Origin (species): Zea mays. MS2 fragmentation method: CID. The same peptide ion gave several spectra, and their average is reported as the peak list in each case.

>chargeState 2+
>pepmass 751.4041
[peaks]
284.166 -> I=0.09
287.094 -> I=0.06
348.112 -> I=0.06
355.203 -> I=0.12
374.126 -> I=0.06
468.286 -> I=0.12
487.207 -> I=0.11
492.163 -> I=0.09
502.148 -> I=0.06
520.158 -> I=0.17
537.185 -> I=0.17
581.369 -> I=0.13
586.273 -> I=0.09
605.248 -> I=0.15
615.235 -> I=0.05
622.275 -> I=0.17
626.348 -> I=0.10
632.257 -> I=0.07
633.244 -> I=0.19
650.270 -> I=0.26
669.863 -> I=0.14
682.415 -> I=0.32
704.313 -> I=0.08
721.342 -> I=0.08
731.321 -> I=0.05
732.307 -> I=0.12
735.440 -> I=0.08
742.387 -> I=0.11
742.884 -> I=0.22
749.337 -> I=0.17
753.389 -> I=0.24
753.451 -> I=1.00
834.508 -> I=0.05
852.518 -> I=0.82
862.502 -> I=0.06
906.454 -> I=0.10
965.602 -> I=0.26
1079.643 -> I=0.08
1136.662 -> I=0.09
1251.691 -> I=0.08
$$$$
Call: YSDGNLVATLLAHK, probability 99%
Calculated mass: 1500.7936 Da
Cleavages seen: 12 of 13
Protein match: Sucrose synthase 1 (SH-1, P04712)
Order not fixed by the main ion series: H13-K14
Ion assignments: 284.166 (y2); 287.094 (int DGN); 348.112 (b3-H2O); 355.203 (y3); 374.126 (int SDGN); 468.286 (y4); 520.158 (b5-NH3); 537.185 (b5); 581.369 (y5); 622.275 (a6); 626.348 (y12²⁺); 632.257 (b6-H2O); 633.244 (b6-NH3); 650.270 (b6); 669.863 (y13²⁺); 682.415 (y6); 721.342 (a7); 731.321 (b7-H2O); 732.307 (b7-NH3); 735.440 (y7-H2O); 742.387 (p-H2O²⁺); 742.884 (p-NH3²⁺); 749.337 (b7); 753.451 (y7); 834.508 (y8-H2O); 852.518 (y8); 965.602 (y9); 1079.643 (y10); 1136.662 (y11); 1251.691 (y12)